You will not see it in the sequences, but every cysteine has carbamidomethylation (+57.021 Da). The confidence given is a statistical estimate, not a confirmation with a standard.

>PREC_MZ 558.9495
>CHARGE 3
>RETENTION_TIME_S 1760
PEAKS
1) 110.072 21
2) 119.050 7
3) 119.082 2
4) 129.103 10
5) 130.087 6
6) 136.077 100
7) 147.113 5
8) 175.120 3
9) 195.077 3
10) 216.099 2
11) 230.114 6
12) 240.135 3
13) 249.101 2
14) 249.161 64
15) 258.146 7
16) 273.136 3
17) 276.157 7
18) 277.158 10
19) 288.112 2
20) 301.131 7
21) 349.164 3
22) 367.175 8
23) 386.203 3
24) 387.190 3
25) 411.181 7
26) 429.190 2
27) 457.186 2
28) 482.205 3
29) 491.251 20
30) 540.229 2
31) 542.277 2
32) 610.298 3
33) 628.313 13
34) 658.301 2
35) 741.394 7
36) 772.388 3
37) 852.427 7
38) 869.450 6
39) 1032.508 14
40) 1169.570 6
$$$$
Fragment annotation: imm. H at 110.07, y1-H2O+ at 129.10, y1-NH3+ at 130.09, imm. Y at 136.08, y1+ at 147.11, int(SQ) at 216.10, int(TQ) at 230.11, a2+ at 249.16, y2-H2O+ at 258.15, int(HY-CO) at 273.14, y2+ at 276.16, b2+ at 277.16, int(HY) at 301.13, int(TQH-H2O) at 349.16, int(TQH) at 367.18, y3-H2O+ at 386.20, y3-NH3+ at 387.19, int(QHY) at 429.19, int(HSQE) at 482.21, y4+ at 491.25, int(HYQL) at 542.28, y5-H2O+ at 610.30, y5+ at 628.31, y6+ at 741.39, y7-NH3+ at 852.43, y7+ at 869.45, y8+ at 1032.51, y9+ at 1169.57
Sequence: YLTQHYQLHSQEK
P(correct): 0.99
Modified residues: none
Chemical formula: C75H111N21O23
Calculated mass: 1673.8162 Da
Matched intensity: 90%
Protein match: Zinc finger imprinted 2 (ZIM2, Q9NZV7)

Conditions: Origin (species): Homo sapiens. The peptide ions were fragmented by HCD.